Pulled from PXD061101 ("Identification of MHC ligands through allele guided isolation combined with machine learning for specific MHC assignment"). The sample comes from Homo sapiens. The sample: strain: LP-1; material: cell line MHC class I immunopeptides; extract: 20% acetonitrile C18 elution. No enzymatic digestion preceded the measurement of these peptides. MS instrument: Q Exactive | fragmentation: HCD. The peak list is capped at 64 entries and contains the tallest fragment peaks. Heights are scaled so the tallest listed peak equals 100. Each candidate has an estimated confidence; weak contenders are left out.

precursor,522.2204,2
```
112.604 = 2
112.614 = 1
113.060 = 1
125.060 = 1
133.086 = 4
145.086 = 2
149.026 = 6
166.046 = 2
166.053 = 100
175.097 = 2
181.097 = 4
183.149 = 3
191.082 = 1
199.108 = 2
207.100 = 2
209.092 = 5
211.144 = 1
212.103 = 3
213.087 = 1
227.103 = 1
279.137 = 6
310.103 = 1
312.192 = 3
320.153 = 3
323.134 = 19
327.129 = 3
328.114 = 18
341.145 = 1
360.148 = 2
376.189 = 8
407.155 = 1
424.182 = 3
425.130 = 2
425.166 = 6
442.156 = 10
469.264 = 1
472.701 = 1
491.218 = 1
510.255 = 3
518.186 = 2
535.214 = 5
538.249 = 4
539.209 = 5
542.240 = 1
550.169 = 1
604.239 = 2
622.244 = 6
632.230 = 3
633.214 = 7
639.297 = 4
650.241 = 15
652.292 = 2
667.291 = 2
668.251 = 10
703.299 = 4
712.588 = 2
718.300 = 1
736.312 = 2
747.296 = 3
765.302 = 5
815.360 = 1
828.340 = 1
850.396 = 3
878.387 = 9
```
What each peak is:
mz,ion
166.053,y1 +M[+15.9949]
279.137,y2 +L
376.189,y3 +P
491.218,y4 +D
703.299,y6 +PD
227.103,b2 +EP
341.145,b3 +N
668.251,b6 +PDD
765.302,b7 +P
878.387,b8 +L
312.192,y3-CH4SO
639.297,y6-CH4SO
209.092,b2-H2O
323.134,b3-H2O
535.214,b5-H2O
650.241,b6-H2O
747.296,b7-H2O
199.108,a2
850.396,a8
183.149,internal PL-CO
211.144,internal PL
212.103,internal PN
213.087,internal PD
327.129,internal NPD
328.114,internal PDD
424.182,internal PNPD
425.166,internal PDDP
442.156,internal NPDD
538.249,internal PDDPL
539.209,internal PNPDD
Plausible peptides:
#1 EPNPDDPLM[+15.9949] | 99%
PTMs: oxidation on M9; Intensity explained: 77%; Bond coverage: 6 of 8; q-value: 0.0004